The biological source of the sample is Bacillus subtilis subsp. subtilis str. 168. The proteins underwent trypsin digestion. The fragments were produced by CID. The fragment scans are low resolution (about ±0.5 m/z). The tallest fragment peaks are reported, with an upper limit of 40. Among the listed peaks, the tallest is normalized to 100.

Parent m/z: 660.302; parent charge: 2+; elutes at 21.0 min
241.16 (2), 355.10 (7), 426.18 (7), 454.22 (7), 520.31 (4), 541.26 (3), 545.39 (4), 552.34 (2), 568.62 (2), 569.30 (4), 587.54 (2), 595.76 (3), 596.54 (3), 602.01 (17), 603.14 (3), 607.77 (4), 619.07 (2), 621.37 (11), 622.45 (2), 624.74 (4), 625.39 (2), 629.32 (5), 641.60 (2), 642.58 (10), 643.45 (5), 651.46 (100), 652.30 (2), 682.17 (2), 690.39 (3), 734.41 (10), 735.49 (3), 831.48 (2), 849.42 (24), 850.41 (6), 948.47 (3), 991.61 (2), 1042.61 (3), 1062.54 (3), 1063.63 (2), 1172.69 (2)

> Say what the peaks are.
b2-NH3 at 241.16, b3-NH3 at 355.10, b4-NH3 at 454.22, y4 at 520.31, b5-NH3 at 569.30, y10++ at 596.54, y5 at 621.37, y5 isotope at 622.45, parent-H2O++ at 651.46, y6 at 734.41, y6 isotope at 735.49, y7-H2O at 831.48, y7 at 849.42, y7 isotope at 850.41, y8 at 948.47, y9 at 1062.54, y9 isotope at 1063.63

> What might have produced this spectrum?
QENVDLTDEEK (99%)